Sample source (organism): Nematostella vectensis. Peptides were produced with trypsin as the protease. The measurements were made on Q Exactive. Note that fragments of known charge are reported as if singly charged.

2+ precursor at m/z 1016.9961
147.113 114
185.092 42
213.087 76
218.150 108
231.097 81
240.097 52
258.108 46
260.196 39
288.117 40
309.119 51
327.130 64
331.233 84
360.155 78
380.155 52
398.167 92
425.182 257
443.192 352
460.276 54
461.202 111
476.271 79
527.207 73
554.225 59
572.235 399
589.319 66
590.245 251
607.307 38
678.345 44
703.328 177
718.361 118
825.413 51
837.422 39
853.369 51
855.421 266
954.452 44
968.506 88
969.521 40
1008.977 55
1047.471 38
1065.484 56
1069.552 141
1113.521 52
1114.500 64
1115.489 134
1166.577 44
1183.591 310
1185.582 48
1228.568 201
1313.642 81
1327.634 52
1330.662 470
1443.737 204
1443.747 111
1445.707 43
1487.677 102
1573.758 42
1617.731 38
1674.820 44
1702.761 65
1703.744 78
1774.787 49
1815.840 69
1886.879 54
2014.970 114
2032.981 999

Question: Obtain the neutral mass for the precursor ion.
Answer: Subtract 1.00728 from the m/z and multiply the result by 2: 2031.978 Da.

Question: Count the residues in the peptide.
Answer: A total of 17 residues.

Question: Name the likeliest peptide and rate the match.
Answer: [-17.0265]-QFTTELFNTLHEEELAK, probability 99%

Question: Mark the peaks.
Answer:
mz,ion
2032.981,prec
1330.662,y11
572.235,b5-H2O
443.192,b4-H2O
1183.591,y10
855.421,y7
590.245,b5
703.328,b6
1069.552,y9
718.361,y6
147.113,y1
461.202,b4
1443.747,y12
218.150,y2
968.506,y8
331.233,y3
231.097,internal TE
1313.642,y11-NH3
360.155,b3
213.087,internal TE-H2O
1815.840,b15
589.319,y5
1702.761,b14
1065.484,b9
1886.879,b16
460.276,y4
1166.577,y10-NH3
837.422,y14²⁺
1047.471,b9-H2O

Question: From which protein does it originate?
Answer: Malate synthase (NEMVEDRAFT_v1g160432, A7RM90), residues 470 to 486.

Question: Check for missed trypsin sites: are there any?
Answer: There are none.